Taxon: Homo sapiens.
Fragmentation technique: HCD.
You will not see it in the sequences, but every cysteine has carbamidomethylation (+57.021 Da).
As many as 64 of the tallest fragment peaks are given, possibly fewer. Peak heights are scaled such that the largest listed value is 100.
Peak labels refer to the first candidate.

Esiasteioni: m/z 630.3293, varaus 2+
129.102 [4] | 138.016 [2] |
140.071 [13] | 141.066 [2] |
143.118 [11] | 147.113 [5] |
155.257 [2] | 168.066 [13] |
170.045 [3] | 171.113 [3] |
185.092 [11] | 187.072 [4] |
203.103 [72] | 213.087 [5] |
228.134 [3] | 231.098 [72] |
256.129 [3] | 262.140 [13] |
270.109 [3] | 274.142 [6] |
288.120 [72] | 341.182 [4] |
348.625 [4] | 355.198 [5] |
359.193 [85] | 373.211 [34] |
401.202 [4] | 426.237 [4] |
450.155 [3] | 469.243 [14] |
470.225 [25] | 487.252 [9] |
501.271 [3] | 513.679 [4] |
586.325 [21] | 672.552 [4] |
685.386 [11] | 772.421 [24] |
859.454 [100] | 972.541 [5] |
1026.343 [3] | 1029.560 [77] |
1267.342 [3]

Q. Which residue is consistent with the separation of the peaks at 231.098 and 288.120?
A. Between the peaks lies a gap of 57.022, matching glycine (G), for which the residue mass is 57.021.

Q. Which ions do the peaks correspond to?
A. 859.454 [y8] | 359.193 [y3] | 1029.560 [y10] | 288.120 [b3] | 203.103 [a2] | 231.098 [b2] | 373.211 [a4] | 470.225 [b5-H2O] | 772.421 [y7] | 586.325 [y5] | 469.243 [y4-H2O] | 262.140 [y2] | 685.386 [y6] | 143.118 [int(GI-CO)] | 487.252 [y4] | 274.142 [int(SSV)] | 213.087 [b2-H2O] | 147.113 [y1] | 972.541 [y9] | 129.102 [y1-H2O] | 401.202 [b4] | 187.072 [int(EG)] | 341.182 [y3-H2O] | 228.134 [int(VQ)] | 256.129 [int(SSV-H2O)] | 270.109 [b3-H2O] | 171.113 [int(GI)]

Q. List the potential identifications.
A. {"TEGISSVVQPDK": "99%"}

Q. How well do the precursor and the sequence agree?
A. The error is +2.8 ppm, given a calculated m/z of 630.3275.

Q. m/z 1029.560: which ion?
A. The ion at m/z 1029.560 is y10, corresponding to the last 10 residues (GISSVVQPDK), charge 1+.

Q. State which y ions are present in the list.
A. y1, y2, y3, y4, y5, y6, y7, y8, y9 and y10.